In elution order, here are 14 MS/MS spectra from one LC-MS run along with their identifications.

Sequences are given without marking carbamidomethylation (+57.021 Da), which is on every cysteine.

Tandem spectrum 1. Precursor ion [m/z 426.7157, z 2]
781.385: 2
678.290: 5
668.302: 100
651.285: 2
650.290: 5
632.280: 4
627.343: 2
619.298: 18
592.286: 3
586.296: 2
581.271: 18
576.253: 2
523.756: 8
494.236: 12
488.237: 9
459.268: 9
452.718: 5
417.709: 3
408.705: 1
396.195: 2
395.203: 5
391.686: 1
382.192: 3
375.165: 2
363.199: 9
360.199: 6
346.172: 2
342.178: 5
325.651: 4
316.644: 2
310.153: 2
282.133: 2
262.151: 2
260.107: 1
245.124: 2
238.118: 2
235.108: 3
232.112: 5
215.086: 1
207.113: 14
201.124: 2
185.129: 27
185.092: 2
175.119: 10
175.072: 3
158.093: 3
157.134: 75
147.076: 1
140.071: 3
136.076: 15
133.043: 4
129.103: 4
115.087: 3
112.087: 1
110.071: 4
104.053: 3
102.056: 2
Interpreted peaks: 175.119 is y1 | 262.151 is y2 | 363.199 is y3 | 494.236 is y4 | 581.271 is y5 | 668.302 is y6 | 781.385 is y7 | 185.129 is b2 | 158.093 is y1-NH3 | 245.124 is y2-NH3 | 346.172 is y3-NH3 | 282.133 is y5-H2O^2 | 650.290 is y6-H2O | 325.651 is y6-H2O^2 | 382.192 is y7-H2O^2 | 157.134 is a2 | 417.709 is precursor-H2O^2 | 147.076 is internal SS-CO | 175.072 is internal SS | 201.124 is internal LS | 104.053 is imm M | 112.087 is imm R-NH3
What it could be:
#1 ALSSMTSR | 0.99

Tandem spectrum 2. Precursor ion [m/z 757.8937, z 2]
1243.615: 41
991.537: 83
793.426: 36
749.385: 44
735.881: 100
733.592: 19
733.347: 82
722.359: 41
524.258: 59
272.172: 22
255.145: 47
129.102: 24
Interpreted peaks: 272.172 is y2 | 793.426 is y7 | 991.537 is y9 | 524.258 is b4 | 722.359 is b6 | 1243.615 is b11 | 255.145 is y2-NH3 | 749.385 is precursor-NH3^2
What it could be:
#1 [-17.0265]-QQQRPTPPAQQPR | 0.90

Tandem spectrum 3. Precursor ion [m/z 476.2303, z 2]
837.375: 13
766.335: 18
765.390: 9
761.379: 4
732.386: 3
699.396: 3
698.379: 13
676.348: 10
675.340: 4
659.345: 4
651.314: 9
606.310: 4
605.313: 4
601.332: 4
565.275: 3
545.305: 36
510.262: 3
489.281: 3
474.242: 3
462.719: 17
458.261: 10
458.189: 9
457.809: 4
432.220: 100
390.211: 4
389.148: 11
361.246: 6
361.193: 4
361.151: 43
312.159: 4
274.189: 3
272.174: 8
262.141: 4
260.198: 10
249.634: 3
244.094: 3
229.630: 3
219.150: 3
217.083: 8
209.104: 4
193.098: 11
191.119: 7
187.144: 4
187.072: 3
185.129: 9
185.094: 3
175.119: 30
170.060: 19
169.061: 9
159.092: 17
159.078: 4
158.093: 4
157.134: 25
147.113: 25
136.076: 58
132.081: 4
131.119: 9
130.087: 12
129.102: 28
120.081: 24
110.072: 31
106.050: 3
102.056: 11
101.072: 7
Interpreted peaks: 175.119 is y1 | 432.220 is y4 | 545.305 is y5 | 765.390 is y7 | 187.072 is b2 | 244.094 is b3 | 158.093 is y1-NH3 | 169.061 is b2-H2O | 389.148 is b4-H2O | 102.056 is a1 | 159.078 is a2 | 136.076 is imm Y
What it could be:
#1 EGGYIGAER | 0.98

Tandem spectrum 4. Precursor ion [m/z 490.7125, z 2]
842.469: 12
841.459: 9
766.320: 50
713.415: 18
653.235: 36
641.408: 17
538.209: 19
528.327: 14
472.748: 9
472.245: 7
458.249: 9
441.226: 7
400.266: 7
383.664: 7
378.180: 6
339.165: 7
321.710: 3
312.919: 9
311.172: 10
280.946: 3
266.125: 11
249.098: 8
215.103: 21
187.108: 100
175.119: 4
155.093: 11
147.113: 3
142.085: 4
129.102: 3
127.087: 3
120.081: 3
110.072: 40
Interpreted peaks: 147.113 is y1 | 378.180 is y3 | 538.209 is y4 | 653.235 is y5 | 766.320 is y6 | 383.664 is y6^2 | 215.103 is b2 | 129.102 is y1-H2O | 187.108 is a2
What it could be:
#1 DVLDCCAK | 0.99

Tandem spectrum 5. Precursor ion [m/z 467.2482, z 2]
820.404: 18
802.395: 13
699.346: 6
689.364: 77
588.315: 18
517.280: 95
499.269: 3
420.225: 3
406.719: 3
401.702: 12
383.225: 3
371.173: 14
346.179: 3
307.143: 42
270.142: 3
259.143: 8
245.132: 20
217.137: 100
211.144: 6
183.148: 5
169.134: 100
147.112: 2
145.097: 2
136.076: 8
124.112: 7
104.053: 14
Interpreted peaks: 147.112 is y1 | 307.143 is y2 | 420.225 is y3 | 517.280 is y4 | 259.143 is y4^2 | 588.315 is y5 | 689.364 is y6 | 820.404 is y7 | 245.132 is b2 | 346.179 is b3 | 499.269 is y4-H2O | 802.395 is y7-H2O | 401.702 is y7-H2O^2 | 217.137 is a2 | 183.148 is internal PL-CO | 211.144 is internal PL | 270.142 is internal TAP | 371.173 is internal PLC | 383.225 is internal TAPL | 104.053 is imm M
What it could be:
#1 IMTAPLCK | 0.99

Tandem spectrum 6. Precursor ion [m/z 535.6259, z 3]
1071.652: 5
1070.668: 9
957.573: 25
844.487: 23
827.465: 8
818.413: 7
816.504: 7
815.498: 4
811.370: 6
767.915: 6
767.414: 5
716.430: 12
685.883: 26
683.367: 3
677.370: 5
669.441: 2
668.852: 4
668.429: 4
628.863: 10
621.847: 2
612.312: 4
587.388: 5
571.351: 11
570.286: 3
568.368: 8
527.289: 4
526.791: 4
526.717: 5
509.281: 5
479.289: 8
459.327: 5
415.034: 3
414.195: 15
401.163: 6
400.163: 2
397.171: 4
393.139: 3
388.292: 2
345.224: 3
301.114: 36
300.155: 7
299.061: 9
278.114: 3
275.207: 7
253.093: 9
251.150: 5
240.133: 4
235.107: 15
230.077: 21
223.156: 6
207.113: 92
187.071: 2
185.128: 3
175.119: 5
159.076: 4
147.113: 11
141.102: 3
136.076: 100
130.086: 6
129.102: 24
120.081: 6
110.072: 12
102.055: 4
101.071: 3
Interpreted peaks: 147.113 is y1 | 275.207 is y2 | 388.292 is y3 | 459.327 is y4 | 587.388 is y5 | 716.430 is y6 | 844.487 is y7 | 957.573 is y8 | 479.289 is y8^2 | 1070.668 is y9 | 571.351 is y10^2 | 628.863 is y11^2 | 685.883 is y12^2 | 767.414 is y13^2 | 235.107 is b2 | 129.102 is y1-H2O | 130.086 is y1-NH3 | 827.465 is y7-NH3 | 677.370 is y12-NH3^2 | 207.113 is a2 | 159.076 is internal DA-CO | 185.128 is internal AL | 187.071 is internal DA | 230.077 is internal ND | 278.114 is internal YN | 300.155 is internal DAL | 301.114 is internal NDA | 393.139 is internal YND | 414.195 is internal NDAL | 101.071 is imm Q | 102.055 is imm E | 136.076 is imm Y | 767.915 is y13^2+i
What it could be:
#1 AYNDALIQEQALKK | 0.99

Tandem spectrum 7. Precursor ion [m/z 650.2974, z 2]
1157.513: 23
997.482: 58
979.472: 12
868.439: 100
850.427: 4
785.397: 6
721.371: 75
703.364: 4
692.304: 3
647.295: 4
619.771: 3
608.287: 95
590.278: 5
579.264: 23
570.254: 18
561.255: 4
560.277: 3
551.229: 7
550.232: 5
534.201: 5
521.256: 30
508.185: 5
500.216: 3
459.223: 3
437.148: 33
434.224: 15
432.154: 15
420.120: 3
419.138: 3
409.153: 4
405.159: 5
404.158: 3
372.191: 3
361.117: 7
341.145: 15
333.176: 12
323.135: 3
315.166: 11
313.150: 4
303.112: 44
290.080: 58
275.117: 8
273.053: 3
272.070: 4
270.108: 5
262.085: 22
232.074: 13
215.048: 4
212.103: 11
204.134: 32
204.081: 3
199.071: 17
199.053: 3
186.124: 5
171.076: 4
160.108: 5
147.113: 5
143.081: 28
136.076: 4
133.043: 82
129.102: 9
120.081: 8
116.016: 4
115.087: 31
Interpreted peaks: 147.113 is y1 | 204.134 is y2 | 333.176 is y3 | 434.224 is y4 | 521.256 is y5 | 608.287 is y6 | 721.371 is y7 | 868.439 is y8 | 997.482 is y9 | 1157.513 is y10 | 579.264 is y10^2 | 143.081 is b2 | 303.112 is b3 | 432.154 is b4 | 692.304 is b6 | 129.102 is y1-H2O | 186.124 is y2-H2O | 315.166 is y3-H2O | 590.278 is y6-H2O | 703.364 is y7-H2O | 850.427 is y8-H2O | 979.472 is y9-H2O | 570.254 is y10-H2O^2 | 115.087 is a2 | 275.117 is a3 | 404.158 is a4 | 204.081 is internal AC-CO | 232.074 is internal AC | 262.085 is internal CE-CO | 272.070 is internal CE-H2O | 290.080 is internal CE | 361.117 is internal ACE | 405.159 is internal SSTE | 419.138 is internal CEF-H2O | 437.148 is internal CEF | 508.185 is internal ACEF | 550.232 is internal CEFL | 120.081 is imm F | 133.043 is imm C(cam)
What it could be:
#1 AACEFLSSTEGK | 0.99

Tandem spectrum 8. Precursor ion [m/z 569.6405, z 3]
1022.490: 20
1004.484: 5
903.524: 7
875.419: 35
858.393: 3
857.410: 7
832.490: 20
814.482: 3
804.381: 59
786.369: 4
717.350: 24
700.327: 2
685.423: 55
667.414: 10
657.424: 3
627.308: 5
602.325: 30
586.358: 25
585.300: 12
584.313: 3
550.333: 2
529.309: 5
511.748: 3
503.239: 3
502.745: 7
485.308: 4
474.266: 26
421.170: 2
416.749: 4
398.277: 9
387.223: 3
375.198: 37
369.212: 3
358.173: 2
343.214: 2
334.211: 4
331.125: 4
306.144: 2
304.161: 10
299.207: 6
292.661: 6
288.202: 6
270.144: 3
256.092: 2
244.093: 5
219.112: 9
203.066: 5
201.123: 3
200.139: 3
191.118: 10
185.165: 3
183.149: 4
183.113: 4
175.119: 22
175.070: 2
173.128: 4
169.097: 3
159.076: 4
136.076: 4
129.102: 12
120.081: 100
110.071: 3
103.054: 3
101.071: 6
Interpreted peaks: 175.119 is y1 | 304.161 is y2 | 375.198 is y3 | 474.266 is y4 | 602.325 is y5 | 717.350 is y6 | 804.381 is y7 | 875.419 is y8 | 1022.490 is y9 | 511.748 is y9^2 | 200.139 is b2 | 299.207 is b3 | 398.277 is b4 | 485.308 is b5 | 586.358 is b6 | 685.423 is b7 | 343.214 is b7^2 | 832.490 is b8 | 416.749 is b8^2 | 903.524 is b9 | 358.173 is y3-NH3 | 584.313 is y5-H2O | 585.300 is y5-NH3 | 292.661 is y5-H2O^2 | 700.327 is y6-NH3 | 786.369 is y7-H2O | 857.410 is y8-H2O | 858.393 is y8-NH3 | 1004.484 is y9-H2O | 502.745 is y9-H2O^2 | 503.239 is y9-NH3^2 | 183.113 is b2-NH3 | 667.414 is b7-H2O | 334.211 is b7-H2O^2 | 814.482 is b8-H2O | 657.424 is a7 | 159.076 is internal AS | 173.128 is internal TV-CO | 175.070 is internal SD-CO | 191.118 is internal FA-CO | 201.123 is internal TV | 203.066 is internal SD | 219.112 is internal FA | 244.093 is internal DQ | 306.144 is internal FAS | 331.125 is internal SDQ | 387.223 is internal VVST | 421.170 is internal FASD | 101.071 is imm Q | 120.081 is imm F
What it could be:
#1 KAVVSTVFASDQVAER | 0.99

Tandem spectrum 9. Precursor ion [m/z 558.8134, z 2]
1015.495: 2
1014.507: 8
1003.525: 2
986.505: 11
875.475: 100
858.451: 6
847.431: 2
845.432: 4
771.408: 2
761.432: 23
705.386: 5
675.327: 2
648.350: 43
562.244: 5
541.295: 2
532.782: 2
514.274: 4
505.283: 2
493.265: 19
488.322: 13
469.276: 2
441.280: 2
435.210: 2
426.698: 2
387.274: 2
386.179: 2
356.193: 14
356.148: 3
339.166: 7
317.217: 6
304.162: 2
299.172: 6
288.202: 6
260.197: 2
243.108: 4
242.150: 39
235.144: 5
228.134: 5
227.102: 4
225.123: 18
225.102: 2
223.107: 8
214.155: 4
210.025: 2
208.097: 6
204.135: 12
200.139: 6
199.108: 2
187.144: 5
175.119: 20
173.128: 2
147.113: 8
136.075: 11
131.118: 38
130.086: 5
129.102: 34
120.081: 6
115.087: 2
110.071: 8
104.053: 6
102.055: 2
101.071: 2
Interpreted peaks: 175.119 is y1 | 288.202 is y2 | 387.274 is y3 | 488.322 is y4 | 648.350 is y5 | 761.432 is y6 | 875.475 is y7 | 1003.525 is y8 | 242.150 is b2 | 356.193 is b3 | 469.276 is b4 | 858.451 is y7-NH3 | 986.505 is y8-NH3 | 493.265 is y8-H2O^2 | 225.123 is b2-NH3 | 339.166 is b3-NH3 | 214.155 is a2 | 441.280 is a4 | 200.139 is internal NI-CO | 228.134 is internal NI | 243.108 is internal QN | 101.071 is imm Q
What it could be:
#1 LQNICTVIR | 0.99

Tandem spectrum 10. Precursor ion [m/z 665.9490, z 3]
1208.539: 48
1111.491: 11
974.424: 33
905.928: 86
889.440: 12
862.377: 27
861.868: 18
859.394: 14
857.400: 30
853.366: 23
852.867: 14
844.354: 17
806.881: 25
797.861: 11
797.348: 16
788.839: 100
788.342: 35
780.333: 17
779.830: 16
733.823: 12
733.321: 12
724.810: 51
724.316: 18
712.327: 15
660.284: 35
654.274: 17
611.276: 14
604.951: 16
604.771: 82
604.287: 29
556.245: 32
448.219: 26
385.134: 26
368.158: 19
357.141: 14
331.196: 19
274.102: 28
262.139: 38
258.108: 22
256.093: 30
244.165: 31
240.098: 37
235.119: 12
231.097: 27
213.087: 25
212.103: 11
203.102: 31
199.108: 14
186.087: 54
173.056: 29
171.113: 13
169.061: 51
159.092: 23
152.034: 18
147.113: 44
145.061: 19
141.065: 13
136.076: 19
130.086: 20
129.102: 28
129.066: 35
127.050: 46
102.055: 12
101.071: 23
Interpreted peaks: 147.113 is y1 | 262.139 is y2 | 448.219 is y3 | 611.276 is y4 | 712.327 is y5 | 859.394 is y6 | 974.424 is y7 | 1111.491 is y8 | 556.245 is y8^2 | 1208.539 is y9 | 604.771 is y9^2 | 733.321 is y11^2 | 797.348 is y12^2 | 861.868 is y13^2 | 173.056 is b2 | 274.102 is b3 | 129.102 is y1-H2O | 130.086 is y1-NH3 | 724.316 is y11-H2O^2 | 724.810 is y11-NH3^2 | 788.342 is y12-H2O^2 | 788.839 is y12-NH3^2 | 852.867 is y13-H2O^2 | 853.366 is y13-NH3^2 | 256.093 is b3-H2O | 385.134 is b4-H2O | 145.061 is a2 | 203.102 is internal TE-CO | 213.087 is internal TE-H2O | 231.097 is internal TE | 235.119 is internal PH | 240.098 is internal EQ-H2O | 258.108 is internal EQ | 101.071 is imm Q | 102.055 is imm E | 136.076 is imm Y | 159.092 is imm W | 733.823 is y11^2+i | 862.377 is y13^2+i
What it could be:
#1 GDTEQQEPHDFTYWDK | 0.99

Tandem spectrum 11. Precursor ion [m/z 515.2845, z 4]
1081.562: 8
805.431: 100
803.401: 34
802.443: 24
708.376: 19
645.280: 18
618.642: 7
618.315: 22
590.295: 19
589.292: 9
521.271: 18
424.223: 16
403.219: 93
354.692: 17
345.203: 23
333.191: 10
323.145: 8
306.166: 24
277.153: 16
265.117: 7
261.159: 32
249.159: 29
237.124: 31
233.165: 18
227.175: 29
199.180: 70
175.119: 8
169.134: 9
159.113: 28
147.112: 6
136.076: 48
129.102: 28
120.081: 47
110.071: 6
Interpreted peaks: 175.119 is y1 | 306.166 is y5^2 | 708.376 is y6 | 354.692 is y6^2 | 805.431 is y7 | 403.219 is y7^2 | 265.117 is b2 | 521.271 is b4 | 424.223 is b7-NH3^2 | 237.124 is a2 | 233.165 is internal FI-CO | 249.159 is internal IY-CO | 261.159 is internal FI | 277.153 is internal IY | 110.071 is imm H | 120.081 is imm F | 136.076 is imm Y
What it could be:
#1 TYKQPVFIYIPPHGELR | 0.99

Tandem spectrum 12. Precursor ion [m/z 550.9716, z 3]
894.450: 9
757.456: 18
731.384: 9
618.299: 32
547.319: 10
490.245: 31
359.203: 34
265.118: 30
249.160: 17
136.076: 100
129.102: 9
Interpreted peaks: 359.203 is y3 | 490.245 is y4 | 618.299 is y5 | 731.384 is y6 | 894.450 is y7 | 547.319 is b5 | 757.456 is b7 | 136.076 is imm Y
What it could be:
#1 KFLGTPIYLQMPSR | 0.90

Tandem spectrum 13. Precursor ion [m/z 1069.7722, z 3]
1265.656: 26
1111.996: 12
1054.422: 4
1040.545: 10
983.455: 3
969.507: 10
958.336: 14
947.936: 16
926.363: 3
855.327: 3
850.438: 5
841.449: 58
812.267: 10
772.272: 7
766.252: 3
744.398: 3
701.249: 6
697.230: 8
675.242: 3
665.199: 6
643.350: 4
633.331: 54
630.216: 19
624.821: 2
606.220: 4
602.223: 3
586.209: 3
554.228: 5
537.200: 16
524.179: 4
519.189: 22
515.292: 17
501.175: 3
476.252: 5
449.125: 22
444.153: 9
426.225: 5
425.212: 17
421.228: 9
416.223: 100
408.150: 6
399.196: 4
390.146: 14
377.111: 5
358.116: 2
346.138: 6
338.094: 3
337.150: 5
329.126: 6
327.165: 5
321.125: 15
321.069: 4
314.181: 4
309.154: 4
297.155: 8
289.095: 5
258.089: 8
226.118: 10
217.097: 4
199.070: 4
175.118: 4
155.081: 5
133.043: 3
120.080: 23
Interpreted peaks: 175.118 is y1 | 416.223 is y4 | 515.292 is y5 | 643.350 is y6 | 744.398 is y7 | 841.449 is y8 | 421.228 is y8^2 | 969.507 is y9 | 1040.545 is y10 | 1265.656 is y13 | 633.331 is y13^2 | 947.936 is y19^2 | 983.455 is y20^2 | 1111.996 is y22^2 | 321.125 is b2 | 537.200 is b4 | 697.230 is b5 | 399.196 is y4-NH3 | 476.252 is y9-H2O^2 | 624.821 is y13-NH3^2 | 390.146 is b3-H2O | 519.189 is b4-H2O | 155.081 is internal PG | 226.118 is internal QP | 258.089 is internal PC | 289.095 is internal CQ | 297.155 is internal AQP | 309.154 is internal QPT-H2O | 321.069 is internal CC | 327.165 is internal QPT | 329.126 is internal PCA | 377.111 is internal SEC | 425.212 is internal PGAAQ | 444.153 is internal PCGE | 449.125 is internal CCQ | 501.175 is internal PCGEG | 524.179 is internal FSEC | 586.209 is internal PCAPC | 630.216 is internal PCGEGE | 120.080 is imm F | 133.043 is imm C(cam)
What it could be:
#1 [+42.0106]-MFSECCQPCAPCGEGEPGAAQPTQVPGSR | 0.99

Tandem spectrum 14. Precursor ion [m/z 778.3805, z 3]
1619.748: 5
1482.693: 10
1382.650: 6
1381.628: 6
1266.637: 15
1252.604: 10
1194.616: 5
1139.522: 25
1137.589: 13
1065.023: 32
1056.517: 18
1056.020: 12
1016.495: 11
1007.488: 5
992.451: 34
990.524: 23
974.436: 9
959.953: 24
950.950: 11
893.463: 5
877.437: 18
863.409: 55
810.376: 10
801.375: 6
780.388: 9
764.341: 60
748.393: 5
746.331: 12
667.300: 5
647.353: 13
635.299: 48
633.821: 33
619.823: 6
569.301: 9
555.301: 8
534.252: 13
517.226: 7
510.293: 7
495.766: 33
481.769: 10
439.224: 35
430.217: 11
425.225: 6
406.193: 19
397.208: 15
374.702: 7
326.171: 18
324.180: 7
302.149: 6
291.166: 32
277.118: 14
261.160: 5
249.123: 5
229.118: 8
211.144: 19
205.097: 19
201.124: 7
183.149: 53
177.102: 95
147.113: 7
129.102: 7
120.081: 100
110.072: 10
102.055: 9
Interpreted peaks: 147.113 is y1 | 291.166 is y3 | 406.193 is y4 | 534.252 is y5 | 635.299 is y6 | 764.341 is y7 | 863.409 is y8 | 992.451 is y9 | 1139.522 is y10 | 1252.604 is y11 | 1482.693 is y13 | 1619.748 is y14 | 810.376 is y14^2 | 959.953 is y17^2 | 1016.495 is y18^2 | 1065.023 is y19^2 | 205.097 is b2 | 302.149 is b3 | 1194.616 is b11 | 129.102 is y1-H2O | 517.226 is y5-NH3 | 746.331 is y7-H2O | 974.436 is y9-H2O | 801.375 is y14-H2O^2 | 950.950 is y17-H2O^2 | 1007.488 is y18-H2O^2 | 1056.020 is y19-H2O^2 | 1056.517 is y19-NH3^2 | 177.102 is a2 | 183.149 is internal PI-CO | 201.124 is internal ID-CO | 211.144 is internal PI | 229.118 is internal ID | 249.123 is internal FE-CO | 261.160 is internal LF | 277.118 is internal FE | 326.171 is internal PID | 397.208 is internal PIDA | 510.293 is internal PIDAL | 647.353 is internal PIDALH | 102.055 is imm E | 110.072 is imm H | 120.081 is imm F
What it could be:
#1 GFPIDALHTELFEVETQDGSK | 0.99

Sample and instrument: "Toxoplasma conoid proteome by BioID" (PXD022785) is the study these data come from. Taxonomy: Toxoplasma gondii RH. The study sought to identify conoid-associated proteins in Toxoplasma gondii tachyzoites by proximity biotinylation (BioID). Three apical bait proteins (SAS6L, RNG2, MORN3) were fused to the biotin ligase BirA*, and streptavidin-enriched proteins were compared with those from the untagged parental line by label-free spectral counting. About 2 billion tachyzoites given 150 µM biotin for 24 h, lysed in RIPA, streptavidin magnetic bead enrichment, on-bead trypsin digestion, C18 desalting; nano-UPLC C18 30-min gradient, Q Exactive DDA top-20 HCD, positive mode. Recorded for this sample: strain: RH Δku80 TATi; material: tachyzoites; treatment: biotin; dose: 150 µM; time: 24 h; medium: ED1 medium in human foreskin fibroblasts; extract: streptavidin pulldown. Proteins were cut into peptides with trypsin. Instrument: Q Exactive.